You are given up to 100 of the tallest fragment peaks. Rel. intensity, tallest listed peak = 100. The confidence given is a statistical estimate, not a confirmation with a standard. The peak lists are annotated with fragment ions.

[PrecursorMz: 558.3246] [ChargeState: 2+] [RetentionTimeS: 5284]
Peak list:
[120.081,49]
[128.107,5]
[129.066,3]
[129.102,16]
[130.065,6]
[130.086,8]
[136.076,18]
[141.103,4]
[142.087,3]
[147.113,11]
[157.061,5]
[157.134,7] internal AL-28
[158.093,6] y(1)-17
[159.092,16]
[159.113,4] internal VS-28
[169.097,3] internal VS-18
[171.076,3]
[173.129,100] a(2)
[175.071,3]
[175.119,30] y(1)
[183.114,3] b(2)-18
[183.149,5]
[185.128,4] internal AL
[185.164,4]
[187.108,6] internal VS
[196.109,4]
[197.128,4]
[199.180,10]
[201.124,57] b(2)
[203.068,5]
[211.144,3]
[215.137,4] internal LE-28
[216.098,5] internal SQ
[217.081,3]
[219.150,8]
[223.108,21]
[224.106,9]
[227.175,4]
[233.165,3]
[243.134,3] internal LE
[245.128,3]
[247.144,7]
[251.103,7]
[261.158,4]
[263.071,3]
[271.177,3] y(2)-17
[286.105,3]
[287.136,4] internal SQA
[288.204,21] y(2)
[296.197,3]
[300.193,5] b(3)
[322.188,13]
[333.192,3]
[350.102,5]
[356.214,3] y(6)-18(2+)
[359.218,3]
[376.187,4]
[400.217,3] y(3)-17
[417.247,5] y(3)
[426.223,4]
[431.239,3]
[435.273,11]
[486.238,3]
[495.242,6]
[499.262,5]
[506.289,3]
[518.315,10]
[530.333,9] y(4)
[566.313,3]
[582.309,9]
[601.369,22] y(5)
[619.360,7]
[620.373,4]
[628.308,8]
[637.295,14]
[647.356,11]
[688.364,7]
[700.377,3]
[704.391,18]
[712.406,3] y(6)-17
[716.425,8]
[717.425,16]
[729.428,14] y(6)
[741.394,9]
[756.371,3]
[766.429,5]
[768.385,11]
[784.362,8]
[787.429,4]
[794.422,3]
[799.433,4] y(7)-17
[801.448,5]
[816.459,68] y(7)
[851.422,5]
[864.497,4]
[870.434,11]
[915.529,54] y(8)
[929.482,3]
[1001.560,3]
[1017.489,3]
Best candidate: SIVSQALELR
Reliability: very strong
PTMs: none
Calculated mass: 1114.6346 Da
Share of listed intensity explained: 46%
Backbone bonds with an ion: 8 of 9
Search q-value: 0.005
Protein: Nudix hydrolase domain-containing protein (101736441, A0A8R2AQ90)
Location: 219-228
Order not fixed by the main ion series: S1-I2
Probable second peptide in the scan: SDM[Oxidation]WM[Oxidation]IFR [z=2] - b(2) 203.068, y(2) 322.188, b(3) 350.102, y(3) 435.273, y(4) 582.309, y(5) 768.385

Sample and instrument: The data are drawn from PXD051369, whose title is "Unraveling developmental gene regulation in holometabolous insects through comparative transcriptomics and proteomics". The sample was obtained from Bombyx mori. Conditions of this sample: material: whole animal; time: egg, freshly laid (white); stage: egg. Proteins were subjected to digestion with trypsin. MS instrument: Orbitrap Exploris 480 | fragmentation: HCD.